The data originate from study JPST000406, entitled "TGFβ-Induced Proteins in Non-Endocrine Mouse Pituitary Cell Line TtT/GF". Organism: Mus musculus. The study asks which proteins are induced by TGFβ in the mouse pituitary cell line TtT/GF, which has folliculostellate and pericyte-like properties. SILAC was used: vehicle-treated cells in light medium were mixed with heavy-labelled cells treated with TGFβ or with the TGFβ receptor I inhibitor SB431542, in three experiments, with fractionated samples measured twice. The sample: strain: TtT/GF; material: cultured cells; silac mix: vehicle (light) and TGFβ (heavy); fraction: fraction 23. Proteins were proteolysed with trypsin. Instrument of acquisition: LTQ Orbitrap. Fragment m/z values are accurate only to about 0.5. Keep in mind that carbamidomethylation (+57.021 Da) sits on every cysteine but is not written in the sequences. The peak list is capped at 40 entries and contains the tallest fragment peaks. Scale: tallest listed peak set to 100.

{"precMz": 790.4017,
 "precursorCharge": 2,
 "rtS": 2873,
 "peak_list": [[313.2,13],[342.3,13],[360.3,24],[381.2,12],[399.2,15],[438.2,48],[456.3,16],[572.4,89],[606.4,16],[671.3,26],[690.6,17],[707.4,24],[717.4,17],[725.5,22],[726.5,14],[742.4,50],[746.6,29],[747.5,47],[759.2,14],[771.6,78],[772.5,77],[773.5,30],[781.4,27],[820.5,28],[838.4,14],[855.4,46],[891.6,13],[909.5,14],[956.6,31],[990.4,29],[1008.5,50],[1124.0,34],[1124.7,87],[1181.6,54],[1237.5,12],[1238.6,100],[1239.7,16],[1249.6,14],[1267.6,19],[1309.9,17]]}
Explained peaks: 313.2 = y2; 342.3 = b5; 381.2 = b6-H2O; 399.2 = b6; 438.2 = b7-H2O; 456.3 = b7; 572.4 = y4; 606.4 = b9-H2O; 671.3 = y5; 707.4 = b10-H2O; 725.5 = b10; 742.4 = y6; 781.4 = parent-H2O^2+; 820.5 = b11-H2O; 838.4 = b11 or y7-NH3; 855.4 = y7; 891.6 = b12-H2O; 909.5 = b12; 956.6 = y8; 1008.5 = b13; 1124.7 = y10; 1181.6 = y11; 1238.6 = y12; 1239.7 = y12 isotope; 1249.6 = b15-H2O; 1267.6 = b15; 1309.9 = y13
Leading candidate: AGAAAGGPATLAVCVCK(+6.02)
P(correct): 0.99
Mods: a heavy SILAC label on K17; Elemental formula: C59[13C]6H112N20O21S2; Theoretical neutral mass: 1578.7954 Da; Matched intensity: 68%; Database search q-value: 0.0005; Protein: Insulin-like growth factor-binding protein 7 (Igfbp7, Q61581); Location: 97-113; Taxon: Mus musculus; Order not shown by the fragments: A1-A4, P8-A9, C14-V15, C16-K17